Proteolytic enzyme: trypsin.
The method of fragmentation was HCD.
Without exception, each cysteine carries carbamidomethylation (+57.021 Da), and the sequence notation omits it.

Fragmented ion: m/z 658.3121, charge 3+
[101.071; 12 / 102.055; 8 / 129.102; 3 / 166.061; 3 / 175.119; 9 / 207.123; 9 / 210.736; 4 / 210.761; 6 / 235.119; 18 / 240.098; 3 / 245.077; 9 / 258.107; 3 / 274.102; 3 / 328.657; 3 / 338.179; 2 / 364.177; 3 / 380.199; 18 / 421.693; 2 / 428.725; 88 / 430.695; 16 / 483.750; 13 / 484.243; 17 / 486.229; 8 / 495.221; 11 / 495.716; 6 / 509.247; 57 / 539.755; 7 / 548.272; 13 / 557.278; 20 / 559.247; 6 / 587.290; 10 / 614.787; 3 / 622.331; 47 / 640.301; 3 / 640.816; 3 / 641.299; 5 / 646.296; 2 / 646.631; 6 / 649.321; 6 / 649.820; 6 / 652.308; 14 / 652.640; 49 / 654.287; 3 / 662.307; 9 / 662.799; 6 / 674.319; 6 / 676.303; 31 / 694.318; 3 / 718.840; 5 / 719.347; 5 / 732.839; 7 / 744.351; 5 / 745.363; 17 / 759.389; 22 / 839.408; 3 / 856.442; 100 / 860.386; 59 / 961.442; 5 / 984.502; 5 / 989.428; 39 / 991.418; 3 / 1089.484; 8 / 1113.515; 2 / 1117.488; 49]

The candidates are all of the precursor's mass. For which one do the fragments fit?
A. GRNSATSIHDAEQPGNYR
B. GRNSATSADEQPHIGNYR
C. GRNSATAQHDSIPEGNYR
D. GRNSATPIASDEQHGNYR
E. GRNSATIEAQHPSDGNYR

Choice B, GRNSATSADEQPHIGNYR.

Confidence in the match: 99%
Fragment ions: 101.071 [immonium Q]; 102.055 [immonium E]; 175.119 [y1]; 207.123 [int. PH-CO]; 235.119 [int. PH]; 240.098 [int. EQ-H2O]; 245.077 [int. DE]; 258.107 [int. EQ]; 274.102 [int. SAD]; 328.657 [b7-H2O 2+]; 338.179 [y2]; 364.177 [b8-H2O 2+]; 380.199 [y6 2+]; 421.693 [b9-H2O 2+]; 428.725 [y7 2+]; 430.695 [b9 2+]; 484.243 [y8-NH3 2+]; 495.221 [b10 2+]; 509.247 [y4]; 548.272 [y9-H2O 2+]; 557.278 [y9 2+]; 559.247 [b11 2+]; 587.290 [b6]; 614.787 [y10 2+]; 622.331 [y5]; 641.299 [y11-H2O 2+]; 652.308 [parent-H2O 3+]; 652.640 [parent-NH3 3+]; 674.319 [b7]; 676.303 [b13 2+]; 732.839 [b14 2+]; 744.351 [y13 2+]; 745.363 [b8]; 759.389 [y6]; 839.408 [y7-NH3]; 856.442 [y7]; 860.386 [b9]; 984.502 [y8]; 989.428 [b10]; 1117.488 [b11]